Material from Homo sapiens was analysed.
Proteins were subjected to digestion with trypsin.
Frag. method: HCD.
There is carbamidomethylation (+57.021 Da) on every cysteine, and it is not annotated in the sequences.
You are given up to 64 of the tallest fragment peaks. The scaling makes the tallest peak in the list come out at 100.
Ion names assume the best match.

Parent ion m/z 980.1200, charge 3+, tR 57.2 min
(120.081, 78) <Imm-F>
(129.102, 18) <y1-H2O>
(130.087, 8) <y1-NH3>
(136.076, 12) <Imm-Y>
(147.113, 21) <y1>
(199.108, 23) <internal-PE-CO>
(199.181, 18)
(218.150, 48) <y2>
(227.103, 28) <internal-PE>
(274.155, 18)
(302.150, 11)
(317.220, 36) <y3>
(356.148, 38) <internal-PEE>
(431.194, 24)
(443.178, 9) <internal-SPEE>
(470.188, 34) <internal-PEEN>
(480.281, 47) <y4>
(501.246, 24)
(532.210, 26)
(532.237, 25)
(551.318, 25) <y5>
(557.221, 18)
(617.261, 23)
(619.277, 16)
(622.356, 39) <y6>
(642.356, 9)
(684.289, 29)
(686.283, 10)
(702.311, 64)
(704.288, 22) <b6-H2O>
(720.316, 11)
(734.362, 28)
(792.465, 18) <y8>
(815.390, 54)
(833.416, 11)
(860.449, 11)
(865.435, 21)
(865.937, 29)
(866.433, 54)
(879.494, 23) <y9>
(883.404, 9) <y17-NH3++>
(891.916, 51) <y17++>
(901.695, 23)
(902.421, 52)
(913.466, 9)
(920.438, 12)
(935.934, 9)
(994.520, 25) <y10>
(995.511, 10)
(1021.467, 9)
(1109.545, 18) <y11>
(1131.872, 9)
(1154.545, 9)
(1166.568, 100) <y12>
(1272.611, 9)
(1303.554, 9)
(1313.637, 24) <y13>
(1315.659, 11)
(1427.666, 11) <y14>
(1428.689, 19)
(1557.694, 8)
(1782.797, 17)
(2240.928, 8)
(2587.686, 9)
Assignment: (ac)-NFETSTLSFSPEENFGDDSGLAAYVAK (confidence 99%)
Monoisotopic mass: 2937.3192 Da; Error: +6.4 ppm; Explained intensity: 50%; Protein's organism: Homo sapiens; Observed mass: 2937.338 Da